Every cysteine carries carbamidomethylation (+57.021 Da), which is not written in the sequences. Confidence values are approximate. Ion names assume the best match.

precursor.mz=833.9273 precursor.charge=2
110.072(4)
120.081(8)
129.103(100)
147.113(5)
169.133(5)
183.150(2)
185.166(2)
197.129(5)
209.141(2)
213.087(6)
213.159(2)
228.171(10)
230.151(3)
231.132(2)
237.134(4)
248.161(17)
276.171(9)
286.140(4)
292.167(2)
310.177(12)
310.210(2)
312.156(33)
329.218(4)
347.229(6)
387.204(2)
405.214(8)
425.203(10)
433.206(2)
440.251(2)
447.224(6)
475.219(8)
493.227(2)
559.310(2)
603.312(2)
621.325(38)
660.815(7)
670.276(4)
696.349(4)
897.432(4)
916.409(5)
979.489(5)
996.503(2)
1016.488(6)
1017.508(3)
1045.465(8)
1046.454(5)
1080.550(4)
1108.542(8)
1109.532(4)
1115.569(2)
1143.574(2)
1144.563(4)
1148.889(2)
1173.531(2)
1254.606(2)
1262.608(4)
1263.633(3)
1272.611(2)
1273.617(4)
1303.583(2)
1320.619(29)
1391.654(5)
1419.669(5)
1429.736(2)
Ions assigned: none made
First choice: unassigned
Measured neutral mass: 1665.840 Da

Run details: The sample was taken from Neurospora crassa. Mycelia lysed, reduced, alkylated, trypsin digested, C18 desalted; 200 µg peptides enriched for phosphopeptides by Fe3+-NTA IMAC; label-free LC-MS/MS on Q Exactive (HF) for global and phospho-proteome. Recorded for this sample: strain: FGSC 2489; genotype: wild type; medium: Vogel's salts, pre-grown on 2% sucrose; treatment: D-galacturonic acid + L-rhamnose; dose: 1 mM each; time: 2 minute. Protein digestion was performed with trypsin.